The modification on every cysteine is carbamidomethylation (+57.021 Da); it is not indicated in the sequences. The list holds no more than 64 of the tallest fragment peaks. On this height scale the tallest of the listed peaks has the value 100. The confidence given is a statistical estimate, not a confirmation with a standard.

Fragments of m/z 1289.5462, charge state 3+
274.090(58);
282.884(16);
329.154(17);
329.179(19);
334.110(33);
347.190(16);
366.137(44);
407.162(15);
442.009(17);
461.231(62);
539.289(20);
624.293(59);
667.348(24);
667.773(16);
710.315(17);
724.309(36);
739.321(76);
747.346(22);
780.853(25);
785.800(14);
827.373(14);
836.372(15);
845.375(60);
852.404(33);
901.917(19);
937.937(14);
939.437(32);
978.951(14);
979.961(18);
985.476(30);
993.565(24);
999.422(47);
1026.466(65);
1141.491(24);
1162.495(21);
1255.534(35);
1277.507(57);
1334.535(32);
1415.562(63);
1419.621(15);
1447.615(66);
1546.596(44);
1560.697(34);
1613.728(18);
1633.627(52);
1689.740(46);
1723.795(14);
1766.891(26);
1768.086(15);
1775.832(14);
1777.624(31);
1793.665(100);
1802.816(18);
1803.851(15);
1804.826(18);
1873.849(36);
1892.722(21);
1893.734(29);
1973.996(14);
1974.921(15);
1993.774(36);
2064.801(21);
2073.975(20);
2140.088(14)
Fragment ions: y3 (347.190) | y4 (461.231) | y5 (624.293) | y6 (739.321) | y7 (852.404) | y8 (939.437) | y9 (1026.466) | y10 (1141.491) | y11 (1255.534) | y12 (1415.562) | y13 (1546.596) | y14 (1633.627) | y15 (1793.665) | y16 (1892.722) | y17 (1993.774) | y18 (2064.801) | b3 (329.154) | b5 (539.289) | b6 (667.348) | b7 (827.373) | b9 (999.422) | b10 (1162.495) | b11 (1277.507) | b12 (1334.535) | b12++ (667.773) | b13 (1447.615) | b13++ (724.309) | b14 (1560.697) | b14++ (780.853) | b15 (1689.740) | b15++ (845.375) | b16 (1802.816) | b16++ (901.917) | b17 (1873.849) | b18 (1974.921) | b19 (2073.975) | y3-H2O (329.179) | b15-H2O++ (836.372) | b18-H2O++ (978.951) | a13 (1419.621) | y16 M+1 (1893.734)
Match: GDRPIQCGDYDGLLELATVCSMCNDSSLDYNEAK
Confidence: probable
Formula: C158H248N44O61S4 | Calculated monoisotopic mass: 3865.6539 Da | Error: -9.6 ppm | Intensity explained: 74% | Cleavages seen: 27 of 33 | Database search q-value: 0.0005 | From protein: Calcium-transporting ATPase (ATP2A3, A0A671TVP8) | Precursor neutral mass: 3865.617 Da

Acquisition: The sample analysed here came from Sparus aurata. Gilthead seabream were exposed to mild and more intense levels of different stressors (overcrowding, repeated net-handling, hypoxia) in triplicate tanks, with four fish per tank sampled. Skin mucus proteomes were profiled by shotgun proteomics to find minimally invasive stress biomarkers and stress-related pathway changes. Experimental condition: material: skin mucus; treatment: hypoxia. Proteins were cut into peptides with trypsin. Tandem mass spectra were obtained on Q Exactive.